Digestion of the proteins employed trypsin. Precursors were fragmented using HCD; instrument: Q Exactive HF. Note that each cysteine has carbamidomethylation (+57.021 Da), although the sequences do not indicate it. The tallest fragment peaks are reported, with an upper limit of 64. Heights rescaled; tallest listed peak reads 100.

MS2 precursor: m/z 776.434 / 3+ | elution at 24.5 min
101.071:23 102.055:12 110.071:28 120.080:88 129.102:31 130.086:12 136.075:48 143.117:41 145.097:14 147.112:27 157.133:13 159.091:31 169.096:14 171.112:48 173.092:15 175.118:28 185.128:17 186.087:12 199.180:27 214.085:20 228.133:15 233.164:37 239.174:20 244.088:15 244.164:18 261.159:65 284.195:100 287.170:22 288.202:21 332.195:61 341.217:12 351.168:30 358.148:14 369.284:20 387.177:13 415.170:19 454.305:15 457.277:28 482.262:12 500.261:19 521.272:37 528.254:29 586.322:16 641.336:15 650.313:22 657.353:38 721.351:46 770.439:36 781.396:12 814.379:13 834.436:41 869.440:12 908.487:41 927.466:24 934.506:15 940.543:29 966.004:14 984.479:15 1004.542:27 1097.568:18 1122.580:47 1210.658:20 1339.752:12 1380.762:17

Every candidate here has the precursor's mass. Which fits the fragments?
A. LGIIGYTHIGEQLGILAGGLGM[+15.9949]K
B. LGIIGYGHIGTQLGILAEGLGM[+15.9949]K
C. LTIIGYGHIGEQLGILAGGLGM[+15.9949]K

Option B. Matched b and y ions stand at 7 for A, 13 for B and 3 for C.

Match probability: 90%
Marked peaks:
b3: 284.195
immonium Y: 136.075
b2: 171.112
y7: 721.351
a2: 143.117
y8: 834.436
y7-CH4SO: 657.353
y5: 521.272
y8-CH4SO: 770.439
y1-H2O: 129.102
y3: 351.168
y10-CH4SO: 940.543
y5-CH4SO: 457.277
immonium H: 110.071
y10: 1004.542
y1: 147.112
immonium Q: 101.071
y6: 650.313
y3-CH4SO: 287.170
b12: 1210.658
internal-GYGH: 415.170
b14: 1380.762
b5: 454.305
internal-GLG: 228.133
internal-YGH: 358.148
y19(2+): 966.004
immonium E: 102.055
y14-CH4SO: 1339.752
internal-GIIG: 341.217
y1-NH3: 130.086